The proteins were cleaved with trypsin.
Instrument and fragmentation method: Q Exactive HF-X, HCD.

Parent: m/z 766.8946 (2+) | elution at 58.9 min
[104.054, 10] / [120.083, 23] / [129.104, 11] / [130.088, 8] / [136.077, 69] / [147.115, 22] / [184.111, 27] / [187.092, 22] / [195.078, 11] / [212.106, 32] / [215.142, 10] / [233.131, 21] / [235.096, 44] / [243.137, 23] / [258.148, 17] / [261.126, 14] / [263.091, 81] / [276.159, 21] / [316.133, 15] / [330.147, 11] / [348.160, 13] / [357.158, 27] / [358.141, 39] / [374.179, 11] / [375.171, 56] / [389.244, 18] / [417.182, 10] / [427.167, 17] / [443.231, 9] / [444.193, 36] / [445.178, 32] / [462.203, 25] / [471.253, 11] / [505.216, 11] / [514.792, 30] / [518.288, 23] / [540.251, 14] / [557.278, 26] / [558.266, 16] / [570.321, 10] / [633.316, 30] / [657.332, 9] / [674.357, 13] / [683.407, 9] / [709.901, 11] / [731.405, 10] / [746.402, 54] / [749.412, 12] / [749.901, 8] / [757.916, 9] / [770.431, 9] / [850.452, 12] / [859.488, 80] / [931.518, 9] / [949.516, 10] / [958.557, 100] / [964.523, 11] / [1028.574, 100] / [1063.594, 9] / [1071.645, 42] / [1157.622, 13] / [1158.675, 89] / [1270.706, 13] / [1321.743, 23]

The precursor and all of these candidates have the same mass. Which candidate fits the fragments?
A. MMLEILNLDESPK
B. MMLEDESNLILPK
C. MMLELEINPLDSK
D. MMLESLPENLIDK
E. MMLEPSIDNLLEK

Choice E, MMLEPSIDNLLEK. b and y ions that find a matching peak: 7 for A, 7 for B, 7 for C, 8 for D and 11 for E.

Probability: 90%
Annotation:
147.12,y1
276.16,y2
389.24,y3
731.41,y6
931.52,y8
1028.57,y9
514.79,y9(2+)
1157.62,y10
1270.71,y11
263.09,b2
505.22,b4
129.10,y1-18
130.09,y1-17
258.15,y2-18
235.10,a2
374.18,int(MLE)
104.05,Imm-M